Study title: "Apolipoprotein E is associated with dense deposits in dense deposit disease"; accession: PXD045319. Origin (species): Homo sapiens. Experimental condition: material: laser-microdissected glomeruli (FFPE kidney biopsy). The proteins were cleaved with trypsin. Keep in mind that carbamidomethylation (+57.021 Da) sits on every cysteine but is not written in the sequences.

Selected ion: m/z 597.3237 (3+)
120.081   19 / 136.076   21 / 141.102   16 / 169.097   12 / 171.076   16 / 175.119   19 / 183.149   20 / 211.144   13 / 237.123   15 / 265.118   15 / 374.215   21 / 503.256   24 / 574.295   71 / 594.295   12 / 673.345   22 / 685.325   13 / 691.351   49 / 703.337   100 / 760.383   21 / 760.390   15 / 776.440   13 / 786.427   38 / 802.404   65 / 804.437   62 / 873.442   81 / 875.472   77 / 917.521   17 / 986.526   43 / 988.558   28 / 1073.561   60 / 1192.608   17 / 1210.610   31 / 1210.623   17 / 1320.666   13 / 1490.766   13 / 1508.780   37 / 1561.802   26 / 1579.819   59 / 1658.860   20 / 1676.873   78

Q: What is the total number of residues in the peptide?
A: Length: 17 residues.

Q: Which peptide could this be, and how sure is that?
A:
1. LPAGLQHSLAVEAEAQR 0.99

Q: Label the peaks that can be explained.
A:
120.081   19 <n/a> / 136.076   21 <n/a> / 141.102   16 <internal-PA-CO> / 169.097   12 <internal-PA> / 171.076   16 <n/a> / 175.119   19 <y1> / 183.149   20 <a2> / 211.144   13 <b2> / 237.123   15 <n/a> / 265.118   15 <n/a> / 374.215   21 <y3> / 503.256   24 <y4> / 574.295   71 <y5> / 594.295   12 <n/a> / 673.345   22 <n/a> / 685.325   13 <y6-H2O> / 691.351   49 <n/a> / 703.337   100 <y6> / 760.383   21 <n/a> / 760.390   15 <n/a> / 776.440   13 <a8> / 786.427   38 <b8-H2O> / 802.404   65 <y7> / 804.437   62 <b8> / 873.442   81 <y8> / 875.472   77 <n/a> / 917.521   17 <b9> / 986.526   43 <y9> / 988.558   28 <b10> / 1073.561   60 <y10> / 1192.608   17 <y11-H2O> / 1210.610   31 <n/a> / 1210.623   17 <y11> / 1320.666   13 <y12-H2O> / 1490.766   13 <y14-H2O> / 1508.780   37 <y14> / 1561.802   26 <y15-H2O> / 1579.819   59 <y15> / 1658.860   20 <y16-H2O> / 1676.873   78 <y16>